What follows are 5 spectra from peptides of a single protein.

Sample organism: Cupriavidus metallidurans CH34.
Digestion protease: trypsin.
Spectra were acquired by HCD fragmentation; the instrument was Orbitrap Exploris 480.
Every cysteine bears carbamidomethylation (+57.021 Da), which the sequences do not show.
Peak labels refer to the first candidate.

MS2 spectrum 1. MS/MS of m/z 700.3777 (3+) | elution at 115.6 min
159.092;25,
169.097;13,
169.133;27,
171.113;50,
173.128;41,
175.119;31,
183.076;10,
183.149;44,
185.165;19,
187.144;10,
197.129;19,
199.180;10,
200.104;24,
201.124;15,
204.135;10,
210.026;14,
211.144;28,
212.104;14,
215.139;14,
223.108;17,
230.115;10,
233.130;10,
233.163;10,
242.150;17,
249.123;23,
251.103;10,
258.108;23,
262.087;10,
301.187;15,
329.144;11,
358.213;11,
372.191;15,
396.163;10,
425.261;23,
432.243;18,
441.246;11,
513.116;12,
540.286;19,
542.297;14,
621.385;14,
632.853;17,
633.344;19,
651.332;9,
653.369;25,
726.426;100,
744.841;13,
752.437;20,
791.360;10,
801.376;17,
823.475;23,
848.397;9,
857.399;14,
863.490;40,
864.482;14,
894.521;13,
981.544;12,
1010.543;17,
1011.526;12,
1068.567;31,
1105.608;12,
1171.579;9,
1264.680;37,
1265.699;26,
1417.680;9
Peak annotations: 175.119 is y1 | 242.150 is int(AAV) | 258.108 is b3-18 | 358.213 is int(PLF) | 425.261 is y3 | 540.286 is y4 | 632.853 is y12(2+) | 653.369 is y5 | 752.437 is y6 | 823.475 is y7 | 894.521 is y8 | 981.544 is y9 | 1068.567 is y10 | 1264.680 is y12
Leading candidate: SSTPLFTTPVSSAAVIDHLR - 99%

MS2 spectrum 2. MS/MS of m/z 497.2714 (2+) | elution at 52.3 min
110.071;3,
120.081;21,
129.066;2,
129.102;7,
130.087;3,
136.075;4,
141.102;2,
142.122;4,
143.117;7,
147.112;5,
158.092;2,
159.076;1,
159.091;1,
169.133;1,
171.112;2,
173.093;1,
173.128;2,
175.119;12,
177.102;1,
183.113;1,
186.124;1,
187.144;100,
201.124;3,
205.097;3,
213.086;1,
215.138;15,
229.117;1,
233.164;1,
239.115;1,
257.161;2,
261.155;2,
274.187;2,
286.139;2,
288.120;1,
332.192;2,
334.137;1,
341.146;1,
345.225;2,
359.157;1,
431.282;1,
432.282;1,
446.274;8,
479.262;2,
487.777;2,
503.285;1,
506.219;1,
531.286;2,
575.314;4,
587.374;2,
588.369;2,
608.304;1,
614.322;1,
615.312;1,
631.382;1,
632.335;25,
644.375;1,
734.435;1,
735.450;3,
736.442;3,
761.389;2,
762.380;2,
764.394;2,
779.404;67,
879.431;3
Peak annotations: 120.081 is immonium F | 143.117 is int(AV-28) | 158.092 is y1-17 | 171.112 is int(AV) | 173.093 is int(TA) | 175.119 is y1 | 177.102 is int(FG-28) | 187.144 is a2 | 205.097 is int(FG) | 215.138 is b2 | 257.161 is y2-17 | 274.187 is y2 | 288.120 is int(GET) | 334.137 is int(FGE) | 345.225 is y3 | 359.157 is int(GETA) | 446.274 is y4 | 575.314 is y5 | 614.322 is y6-18 | 615.312 is y6-17 | 632.335 is y6 | 761.389 is y7-18 | 762.380 is y7-17 | 779.404 is y7
Leading candidate: TIFGETAVR - 99%
Another precursor seems to contribute: IDGVEFAGGK, 2+, precursor 496.76. Ions: 147.112 is y1 | 229.117 is b2 | 261.155 is y3 | 286.139 is b3 | 332.192 is y4 | 479.262 is y5 | 608.304 is y6 | 764.394 is y8

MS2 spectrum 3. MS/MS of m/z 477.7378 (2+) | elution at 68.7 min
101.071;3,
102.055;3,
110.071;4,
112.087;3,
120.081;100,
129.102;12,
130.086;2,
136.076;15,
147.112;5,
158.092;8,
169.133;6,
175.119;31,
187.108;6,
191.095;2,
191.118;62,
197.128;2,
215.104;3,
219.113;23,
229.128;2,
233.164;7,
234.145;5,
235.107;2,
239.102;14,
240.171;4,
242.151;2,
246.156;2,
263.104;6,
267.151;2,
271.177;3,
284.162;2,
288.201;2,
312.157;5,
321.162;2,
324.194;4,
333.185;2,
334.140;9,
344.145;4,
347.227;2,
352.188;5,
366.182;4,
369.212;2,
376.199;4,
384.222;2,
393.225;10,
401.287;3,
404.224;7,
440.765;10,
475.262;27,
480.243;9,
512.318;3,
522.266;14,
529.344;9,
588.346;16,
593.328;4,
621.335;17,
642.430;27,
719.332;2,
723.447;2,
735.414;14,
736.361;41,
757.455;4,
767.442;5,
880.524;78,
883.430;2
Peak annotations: 102.055 is immonium E | 112.087 is immonium R-17 | 120.081 is immonium F | 158.092 is y1-17 | 175.119 is y1 | 187.108 is int(DV-28) | 191.118 is a2 | 215.104 is int(DV) | 219.113 is b2 | 229.128 is y2-17 | 235.107 is int(FD-28) | 246.156 is y2 | 263.104 is int(FD) | 334.140 is b3 | 344.145 is int(DVE) | 376.199 is y3-17 | 393.225 is y3 | 522.266 is y4 | 621.335 is y5 | 719.332 is y6-17 | 736.361 is y6 | 883.430 is y7
Leading candidate: AFDVEFAR - 99%

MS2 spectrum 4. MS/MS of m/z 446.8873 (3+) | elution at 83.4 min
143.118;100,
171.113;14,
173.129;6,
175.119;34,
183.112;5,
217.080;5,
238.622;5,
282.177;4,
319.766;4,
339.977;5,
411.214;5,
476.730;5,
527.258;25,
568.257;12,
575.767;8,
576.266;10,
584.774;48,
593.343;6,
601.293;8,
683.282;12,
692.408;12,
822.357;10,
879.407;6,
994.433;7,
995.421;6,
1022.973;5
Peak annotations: 143.118 is a2 | 171.113 is b2 | 175.119 is y1 | 217.080 is int(DT) | 476.730 is y7(2+) | 527.258 is y8(2+) | 568.257 is y4 | 575.767 is y9-18(2+) | 576.266 is y9-17(2+) | 584.774 is y9(2+) | 683.282 is y5 | 822.357 is y6-17
Leading candidate: GIDTLRDFMDR - 99%

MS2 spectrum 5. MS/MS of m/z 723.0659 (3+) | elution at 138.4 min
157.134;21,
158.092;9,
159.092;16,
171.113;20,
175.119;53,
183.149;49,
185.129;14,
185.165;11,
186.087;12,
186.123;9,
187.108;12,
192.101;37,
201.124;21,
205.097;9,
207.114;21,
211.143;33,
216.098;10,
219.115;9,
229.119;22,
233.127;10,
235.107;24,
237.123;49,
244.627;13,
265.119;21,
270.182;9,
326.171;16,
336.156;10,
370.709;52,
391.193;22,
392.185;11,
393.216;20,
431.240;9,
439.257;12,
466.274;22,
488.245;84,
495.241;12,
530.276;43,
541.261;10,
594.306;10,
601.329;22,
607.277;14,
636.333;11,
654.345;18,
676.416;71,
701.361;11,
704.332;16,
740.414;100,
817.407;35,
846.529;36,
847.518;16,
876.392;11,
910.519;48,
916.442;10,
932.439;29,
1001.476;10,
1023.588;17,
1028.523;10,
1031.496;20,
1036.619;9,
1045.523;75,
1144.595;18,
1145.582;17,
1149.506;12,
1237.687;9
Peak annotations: 183.149 is a2 | 211.143 is b2 | 270.182 is int(VLG) | 326.171 is int(PLD) | 370.709 is y6(2+) | 393.216 is y3 | 439.257 is b4 | 466.274 is y4-64 | 495.241 is int(PIHM[+15.9949]) | 530.276 is y4 | 541.261 is int(PLDSQ) | 594.306 is int(PIHM[+15.9949]V) | 636.333 is b6-18 | 654.345 is b6 | 676.416 is y6-64 | 740.414 is y6 | 817.407 is b7 | 910.519 is y8 | 1023.588 is y9 | 1045.523 is b9 | 1144.595 is b10 | 1237.687 is y11
Leading candidate: LPLDSQYLDVLGLPIHM[+15.9949]VK - 98%

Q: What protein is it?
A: HPr kinase/phosphorylase (hprK, Q1LRP1).

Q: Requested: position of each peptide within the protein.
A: AFDVEFAR (33-40), SSTPLFTTPVSSAAVIDHLR (113-132), TIFGETAVR (221-229), LPLDSQYLDVLGLPIHMVK (251-269), GIDTLRDFMDR (295-305).

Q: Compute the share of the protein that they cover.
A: Coverage 21% (67/323 residues).